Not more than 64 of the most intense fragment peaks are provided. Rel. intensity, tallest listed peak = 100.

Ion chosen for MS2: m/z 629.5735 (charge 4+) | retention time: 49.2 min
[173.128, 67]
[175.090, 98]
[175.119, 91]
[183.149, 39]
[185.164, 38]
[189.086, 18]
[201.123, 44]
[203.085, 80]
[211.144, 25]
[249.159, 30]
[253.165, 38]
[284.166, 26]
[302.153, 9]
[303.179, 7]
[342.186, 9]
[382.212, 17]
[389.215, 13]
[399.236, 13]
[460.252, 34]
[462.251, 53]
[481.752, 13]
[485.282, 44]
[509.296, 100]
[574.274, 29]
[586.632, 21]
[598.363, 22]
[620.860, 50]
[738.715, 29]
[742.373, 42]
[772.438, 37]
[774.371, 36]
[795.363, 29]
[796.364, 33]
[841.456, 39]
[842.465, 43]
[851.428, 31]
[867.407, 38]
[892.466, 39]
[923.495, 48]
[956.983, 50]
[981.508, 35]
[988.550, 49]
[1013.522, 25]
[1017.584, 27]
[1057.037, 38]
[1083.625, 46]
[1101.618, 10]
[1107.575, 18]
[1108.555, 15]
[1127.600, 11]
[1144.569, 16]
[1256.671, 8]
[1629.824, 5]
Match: AMVTSLEDSLNKEKQVTEEVHK
Confidence: 90%
Molecular formula: C106H179N29O39S; Intensity explained: 27%; Bonds covered: 9 of 21; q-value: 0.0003; Protein match: Nucleoprotein TPR (Tpr, F6ZDS4); Stretches of unproven order: A1-M2, D8-Q15, T17-V20, H21-K22
Assigned peaks:
175.09: a2
203.09: b2
956.98: y16²⁺
742.37: y6
892.47: y15²⁺
841.46: y7
1057.04: y18²⁺
738.72: y19³⁺
284.17: y2
1013.52: y17²⁺
1107.58: y19²⁺
302.15: b3

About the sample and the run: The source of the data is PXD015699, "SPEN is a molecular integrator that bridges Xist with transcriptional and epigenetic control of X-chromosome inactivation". The sample is from Mus musculus. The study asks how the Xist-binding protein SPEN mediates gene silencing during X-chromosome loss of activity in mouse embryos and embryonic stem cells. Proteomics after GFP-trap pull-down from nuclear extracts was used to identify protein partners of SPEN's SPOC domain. Digestion was done with trypsin. Precursors were fragmented using HCD; instrument: Q Exactive HF-X.